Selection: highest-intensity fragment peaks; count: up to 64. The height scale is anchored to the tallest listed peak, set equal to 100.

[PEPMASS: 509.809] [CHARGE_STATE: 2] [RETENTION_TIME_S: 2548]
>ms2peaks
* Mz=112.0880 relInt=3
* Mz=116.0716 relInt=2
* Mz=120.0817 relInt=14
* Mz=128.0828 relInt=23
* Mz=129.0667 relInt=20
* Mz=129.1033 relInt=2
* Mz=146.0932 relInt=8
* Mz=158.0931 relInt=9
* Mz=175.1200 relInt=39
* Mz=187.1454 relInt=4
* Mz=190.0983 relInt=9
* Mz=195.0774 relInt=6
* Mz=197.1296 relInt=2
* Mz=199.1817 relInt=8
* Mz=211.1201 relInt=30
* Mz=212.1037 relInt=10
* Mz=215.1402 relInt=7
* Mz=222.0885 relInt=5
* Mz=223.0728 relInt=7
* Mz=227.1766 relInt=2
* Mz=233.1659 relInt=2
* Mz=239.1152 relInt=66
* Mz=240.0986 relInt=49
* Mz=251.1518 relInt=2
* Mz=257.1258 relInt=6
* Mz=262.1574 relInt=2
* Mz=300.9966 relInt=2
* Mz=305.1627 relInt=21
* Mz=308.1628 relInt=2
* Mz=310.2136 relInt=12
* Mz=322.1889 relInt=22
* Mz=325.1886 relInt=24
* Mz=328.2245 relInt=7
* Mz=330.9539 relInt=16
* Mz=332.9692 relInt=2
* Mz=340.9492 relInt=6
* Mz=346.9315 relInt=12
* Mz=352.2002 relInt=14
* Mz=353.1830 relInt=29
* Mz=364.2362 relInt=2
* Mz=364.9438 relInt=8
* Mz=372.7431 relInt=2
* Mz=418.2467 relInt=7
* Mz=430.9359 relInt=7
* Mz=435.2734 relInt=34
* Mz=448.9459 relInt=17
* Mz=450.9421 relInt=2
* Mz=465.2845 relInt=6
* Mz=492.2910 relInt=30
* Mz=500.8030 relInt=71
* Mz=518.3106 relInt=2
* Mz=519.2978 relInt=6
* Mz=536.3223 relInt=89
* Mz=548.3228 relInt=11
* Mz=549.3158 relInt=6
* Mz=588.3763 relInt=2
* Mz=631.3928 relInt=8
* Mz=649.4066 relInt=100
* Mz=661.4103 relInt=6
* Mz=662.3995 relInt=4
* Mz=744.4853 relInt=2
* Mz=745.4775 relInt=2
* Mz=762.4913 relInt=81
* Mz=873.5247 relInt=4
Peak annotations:
- 175.1200: y1 +R
- 322.1889: y2 +F
- 435.2734: y3 +L
- 536.3223: y4 +T
- 649.4066: y5 +L
- 762.4913: y6 +I
- 257.1258: b2 +QQ
- 158.0931: y1-NH3
- 305.1627: y2-NH3
- 418.2467: y3-NH3
- 518.3106: y4-H2O
- 519.2978: y4-NH3
- 631.3928: y5-H2O
- 744.4853: y6-H2O
- 372.7431: y6-H2O 2+
- 873.5247: y7-NH3
- 239.1152: b2-H2O
- 240.0986: b2-NH3
- 352.2002: b3-H2O
- 353.1830: b3-NH3
- 465.2845: b4-H2O
- 500.8030: p-H2O 2+
- 187.1454: internal LT-CO
- 197.1296: internal LT-H2O
- 199.1817: internal IL-CO
- 215.1402: internal LT
- 227.1766: internal IL
- 310.2136: internal ILT-H2O
- 328.2245: internal ILT
- 112.0880: R-NH3 immonium
- 120.0817: F immonium
Assignment: QQILTLFR
Probability: 99%
Calculated mass: 1017.5971 Da
Explained intensity: 72%
Bond coverage: 6 of 7
Source protein: Endoribonuclease LACTB2 (LACTB2, Q53H82)
Protein positions: 222-229
Taxon: Homo sapiens
Observed mass: 1017.603 Da
Order not fixed by the main ion series: none

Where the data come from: The sample comes from Homo sapiens. Note that fragmentation was by HCD.